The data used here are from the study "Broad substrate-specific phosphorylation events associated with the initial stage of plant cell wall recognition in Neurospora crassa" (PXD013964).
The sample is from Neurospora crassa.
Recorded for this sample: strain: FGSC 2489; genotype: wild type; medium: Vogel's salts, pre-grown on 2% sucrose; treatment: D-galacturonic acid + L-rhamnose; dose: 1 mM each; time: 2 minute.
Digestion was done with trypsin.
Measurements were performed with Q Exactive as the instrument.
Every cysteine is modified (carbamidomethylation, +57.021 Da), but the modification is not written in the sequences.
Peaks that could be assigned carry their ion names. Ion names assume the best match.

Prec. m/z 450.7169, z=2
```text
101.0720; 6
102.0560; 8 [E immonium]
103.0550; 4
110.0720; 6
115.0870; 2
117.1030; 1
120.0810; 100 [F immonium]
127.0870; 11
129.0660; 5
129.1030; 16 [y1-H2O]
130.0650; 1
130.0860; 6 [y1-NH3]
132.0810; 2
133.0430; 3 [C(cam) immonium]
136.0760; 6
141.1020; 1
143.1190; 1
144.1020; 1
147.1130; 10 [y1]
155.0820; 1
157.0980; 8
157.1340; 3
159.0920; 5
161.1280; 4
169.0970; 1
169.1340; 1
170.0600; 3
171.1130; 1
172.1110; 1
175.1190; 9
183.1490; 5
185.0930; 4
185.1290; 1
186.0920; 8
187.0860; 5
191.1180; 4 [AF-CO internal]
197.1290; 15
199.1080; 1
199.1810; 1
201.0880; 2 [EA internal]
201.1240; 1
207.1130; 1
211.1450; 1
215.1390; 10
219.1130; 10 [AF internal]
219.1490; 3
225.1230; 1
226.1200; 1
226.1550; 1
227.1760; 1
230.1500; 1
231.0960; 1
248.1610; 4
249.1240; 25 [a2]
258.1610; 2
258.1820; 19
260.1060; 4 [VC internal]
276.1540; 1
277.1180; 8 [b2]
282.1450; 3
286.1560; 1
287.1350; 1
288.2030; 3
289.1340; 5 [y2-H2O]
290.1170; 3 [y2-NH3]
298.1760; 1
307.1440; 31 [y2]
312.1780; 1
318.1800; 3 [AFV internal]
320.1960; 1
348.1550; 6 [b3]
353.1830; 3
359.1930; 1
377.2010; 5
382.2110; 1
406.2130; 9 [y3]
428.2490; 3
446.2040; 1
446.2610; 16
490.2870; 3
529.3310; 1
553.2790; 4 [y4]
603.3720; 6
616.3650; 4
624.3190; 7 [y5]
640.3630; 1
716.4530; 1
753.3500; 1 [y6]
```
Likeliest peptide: FEAFVCK
ID confidence: 0.99
Elemental formula: C42H61N9O11S; Mass error: -2.1 ppm; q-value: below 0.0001; Protein match: lysine--tRNA ligase (NCU04020, Q1K609); Residues: 502-508; Observed mass: 899.419 Da; Residues the ladder does not order: none